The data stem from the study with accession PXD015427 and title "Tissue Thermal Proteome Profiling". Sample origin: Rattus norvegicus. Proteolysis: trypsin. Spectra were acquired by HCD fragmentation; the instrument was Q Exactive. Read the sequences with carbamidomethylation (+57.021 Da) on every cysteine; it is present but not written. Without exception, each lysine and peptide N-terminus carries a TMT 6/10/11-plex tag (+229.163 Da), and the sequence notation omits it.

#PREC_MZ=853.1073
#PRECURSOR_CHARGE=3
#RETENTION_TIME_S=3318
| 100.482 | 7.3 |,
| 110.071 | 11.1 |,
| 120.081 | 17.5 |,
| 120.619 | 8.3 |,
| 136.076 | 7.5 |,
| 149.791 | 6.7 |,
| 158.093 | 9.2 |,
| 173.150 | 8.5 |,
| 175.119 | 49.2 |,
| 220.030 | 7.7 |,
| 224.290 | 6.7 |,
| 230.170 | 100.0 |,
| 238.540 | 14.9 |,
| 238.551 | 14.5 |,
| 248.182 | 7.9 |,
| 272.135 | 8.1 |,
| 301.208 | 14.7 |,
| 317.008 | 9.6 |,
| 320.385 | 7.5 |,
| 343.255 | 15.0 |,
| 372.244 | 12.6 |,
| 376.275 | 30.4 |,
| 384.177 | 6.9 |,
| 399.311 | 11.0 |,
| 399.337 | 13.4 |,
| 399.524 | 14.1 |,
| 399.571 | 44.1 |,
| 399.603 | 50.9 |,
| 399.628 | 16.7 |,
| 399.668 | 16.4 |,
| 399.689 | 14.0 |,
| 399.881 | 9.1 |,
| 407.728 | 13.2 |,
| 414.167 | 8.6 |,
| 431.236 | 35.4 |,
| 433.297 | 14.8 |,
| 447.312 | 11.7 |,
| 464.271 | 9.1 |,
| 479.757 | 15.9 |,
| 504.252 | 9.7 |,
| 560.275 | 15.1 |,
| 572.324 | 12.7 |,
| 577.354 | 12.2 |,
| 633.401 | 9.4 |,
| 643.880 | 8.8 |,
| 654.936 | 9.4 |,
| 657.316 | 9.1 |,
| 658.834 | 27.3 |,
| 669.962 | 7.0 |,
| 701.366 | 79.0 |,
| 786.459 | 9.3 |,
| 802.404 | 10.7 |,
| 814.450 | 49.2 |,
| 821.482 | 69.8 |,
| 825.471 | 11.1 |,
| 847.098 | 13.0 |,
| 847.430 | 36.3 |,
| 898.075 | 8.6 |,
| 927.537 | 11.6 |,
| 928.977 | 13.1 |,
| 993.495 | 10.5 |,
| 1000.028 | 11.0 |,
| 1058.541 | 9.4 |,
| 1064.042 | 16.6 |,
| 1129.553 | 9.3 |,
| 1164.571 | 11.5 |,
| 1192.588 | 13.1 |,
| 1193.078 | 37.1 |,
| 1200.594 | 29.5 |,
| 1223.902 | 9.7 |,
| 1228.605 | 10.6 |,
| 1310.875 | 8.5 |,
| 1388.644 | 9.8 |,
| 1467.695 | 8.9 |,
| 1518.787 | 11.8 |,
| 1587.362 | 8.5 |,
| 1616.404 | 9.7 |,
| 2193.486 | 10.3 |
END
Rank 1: AAAEELLQGEASAERLEEAANR, 99%
Error: +0.7 ppm
Explained intensity: 41%
Cleavages seen: 12 of 21
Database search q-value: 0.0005
Peak labels: 175.119 is y1 +R, 431.236 is y4 +AAN, 560.275 is y5 +E, 802.404 is y7 +LE, 479.757 is y8(2+) +R, 658.834 is y12(2+), 928.977 is y17(2+), 993.495 is y18(2+) +E, 301.208 is b1 +A, 372.244 is b2 +A, 572.324 is b4 +AE, 701.366 is b5 +E, 814.450 is b6 +L, 927.537 is b7 +L, 1064.042 is b18(2+), 158.093 is y1-NH3, 272.135 is y2-NH3, 786.459 is a6, 847.098 is precursor-H2O(3+), 847.430 is precursor-NH3(3+), 230.170 is tag ion